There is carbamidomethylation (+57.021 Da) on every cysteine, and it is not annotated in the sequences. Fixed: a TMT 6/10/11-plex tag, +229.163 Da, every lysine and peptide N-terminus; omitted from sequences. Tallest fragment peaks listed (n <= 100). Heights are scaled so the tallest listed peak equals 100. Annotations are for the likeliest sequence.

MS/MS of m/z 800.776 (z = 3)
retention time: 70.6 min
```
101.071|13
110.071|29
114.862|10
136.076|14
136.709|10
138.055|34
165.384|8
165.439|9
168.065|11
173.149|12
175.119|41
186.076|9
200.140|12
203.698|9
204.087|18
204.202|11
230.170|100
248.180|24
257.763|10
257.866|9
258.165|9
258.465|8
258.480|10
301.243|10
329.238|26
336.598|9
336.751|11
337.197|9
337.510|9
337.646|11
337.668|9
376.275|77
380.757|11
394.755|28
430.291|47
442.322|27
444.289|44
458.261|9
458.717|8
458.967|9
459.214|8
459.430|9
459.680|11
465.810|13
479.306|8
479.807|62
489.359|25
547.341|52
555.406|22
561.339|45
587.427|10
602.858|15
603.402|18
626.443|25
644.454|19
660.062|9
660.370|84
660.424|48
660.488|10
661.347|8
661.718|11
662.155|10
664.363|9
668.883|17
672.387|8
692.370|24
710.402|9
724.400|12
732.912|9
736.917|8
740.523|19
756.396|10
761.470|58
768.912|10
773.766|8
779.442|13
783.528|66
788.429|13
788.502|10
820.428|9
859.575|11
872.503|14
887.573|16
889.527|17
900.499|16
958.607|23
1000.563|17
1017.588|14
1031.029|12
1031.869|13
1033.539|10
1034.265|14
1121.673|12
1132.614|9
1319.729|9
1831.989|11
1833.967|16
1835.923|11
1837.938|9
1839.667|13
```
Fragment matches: y1 376.28; y2 489.36; y3 603.40; y4 660.42; y5 761.47; y6 889.53; y7 1017.59; y8 1132.61; b1 587.43; b3 788.50; b3++ 394.76; b4 887.57; b4++ 444.29; b5 958.61; b5++ 479.81; b6 1121.67; b6++ 561.34; b8++ 692.37; b9++ 756.40; b10++ 820.43; y6-NH3 872.50; y7-NH3 1000.56; b8-CH4SO 1319.73; a4 859.58; prec-CH4SO+++ 779.44; immonium Q 101.07; immonium Y 136.08; tag ion 230.17
Interpretation: KNSVAYM(+15.99)DQQTGNLK (confidence 99%)
Mods: oxidation on M7
Chemical formula: C95[13C]12H177N24[15N]3O32S
Calculated monoisotopic mass: 2399.3087 Da
Source protein: Collagen alpha-1(I) chain (Col1a1, P11087)
Residues: 1360-1374
Stretches of unproven order: N2-S3

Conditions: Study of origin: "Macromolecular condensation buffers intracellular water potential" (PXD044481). Source organism: Mus musculus. The sample: material: primary lung fibroblasts; tmt channels: control, hypoosmotic, hyperosmotic, low temperature, high temperature (duplicates) mixed in one run. The protease used was trypsin. The instrument in this experiment was Q Exactive; ions were fragmented by HCD.